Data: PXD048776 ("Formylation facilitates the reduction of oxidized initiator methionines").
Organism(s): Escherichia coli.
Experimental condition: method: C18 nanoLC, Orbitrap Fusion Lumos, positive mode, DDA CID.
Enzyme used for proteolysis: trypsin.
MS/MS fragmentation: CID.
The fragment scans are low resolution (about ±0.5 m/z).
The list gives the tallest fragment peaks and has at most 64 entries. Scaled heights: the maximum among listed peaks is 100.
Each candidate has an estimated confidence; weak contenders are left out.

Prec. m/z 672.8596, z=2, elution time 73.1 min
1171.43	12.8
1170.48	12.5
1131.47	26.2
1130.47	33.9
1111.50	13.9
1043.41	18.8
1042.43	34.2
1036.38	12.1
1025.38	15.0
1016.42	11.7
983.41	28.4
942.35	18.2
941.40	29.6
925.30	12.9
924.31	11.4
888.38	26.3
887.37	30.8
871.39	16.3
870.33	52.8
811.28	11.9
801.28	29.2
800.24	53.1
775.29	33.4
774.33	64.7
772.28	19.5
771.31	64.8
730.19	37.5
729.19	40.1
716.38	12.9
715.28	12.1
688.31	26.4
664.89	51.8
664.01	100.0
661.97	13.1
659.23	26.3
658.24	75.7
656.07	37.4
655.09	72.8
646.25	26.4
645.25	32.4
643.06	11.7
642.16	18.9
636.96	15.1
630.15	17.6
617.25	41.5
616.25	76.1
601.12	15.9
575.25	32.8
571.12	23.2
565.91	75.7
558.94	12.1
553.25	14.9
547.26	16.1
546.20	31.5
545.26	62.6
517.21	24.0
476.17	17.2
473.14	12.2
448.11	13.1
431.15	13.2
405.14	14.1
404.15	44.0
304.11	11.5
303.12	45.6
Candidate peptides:
1. TLNELEQLTGAR: 0.99
PTMs: none
Molecular formula: C56H97N17O21
Calculated monoisotopic mass: 1343.7045 Da
Error: +0.1 ppm
Intensity explained: 38%
Backbone bonds with an ion: 9 of 11
Species: Escherichia coli
Measured neutral mass: 1343.705 Da
Order taken from the database: T1-L2, G10-A11
Peak annotations: 664.01 prec-H2O^2+ | 565.91 y10^2+ | 774.33 y7 | 303.12 y3 | 404.15 y4 | 1042.43 b9 | 1130.47 y10 | 775.29 y7 13C | 645.25 y6 | 887.37 y8 | 941.40 b8 | 1131.47 y10 13C | 517.21 y5 | 571.12 b5 | 1043.41 b9 13C | 942.35 b8 13C | 1025.38 b9-NH3 | 553.25 b5-H2O | 405.14 y4 13C | 1170.48 b11 | 811.28 b7-NH3 | 1016.42 y9 | 924.31 b8-NH3